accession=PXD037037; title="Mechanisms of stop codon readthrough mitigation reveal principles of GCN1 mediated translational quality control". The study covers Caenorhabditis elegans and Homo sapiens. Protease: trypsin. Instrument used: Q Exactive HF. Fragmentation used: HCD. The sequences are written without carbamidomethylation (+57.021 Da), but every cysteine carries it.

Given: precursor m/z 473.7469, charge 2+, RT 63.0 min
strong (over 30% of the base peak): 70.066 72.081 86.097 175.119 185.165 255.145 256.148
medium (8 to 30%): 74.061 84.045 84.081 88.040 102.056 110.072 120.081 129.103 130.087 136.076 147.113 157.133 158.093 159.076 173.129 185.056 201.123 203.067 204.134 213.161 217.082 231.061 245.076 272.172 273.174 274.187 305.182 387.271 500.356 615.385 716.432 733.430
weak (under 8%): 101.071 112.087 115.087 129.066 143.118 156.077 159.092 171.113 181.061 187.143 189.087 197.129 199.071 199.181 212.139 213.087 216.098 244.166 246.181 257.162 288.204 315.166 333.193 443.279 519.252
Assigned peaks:
175.119,y1 +R
274.187,y2 +V
387.271,y3 +I
500.356,y4 +I
615.385,y5 +D
716.432,y6 +T
231.061,b2 +DD
158.093,y1-NH3
257.162,y2-NH3
88.040,a1
203.067,a2
72.081,immonium V
74.061,immonium T
86.097,immonium L/I
112.087,immonium R-NH3
Best match: DDTDIIVR (99%)
Precursor error: +2.7 ppm
Matched intensity: 37%
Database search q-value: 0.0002
Protein: t-SNARE coiled-coil homology domain-containing protein (syx-16, Q9TY08)
Position in protein: 45-52
Species: Caenorhabditis elegans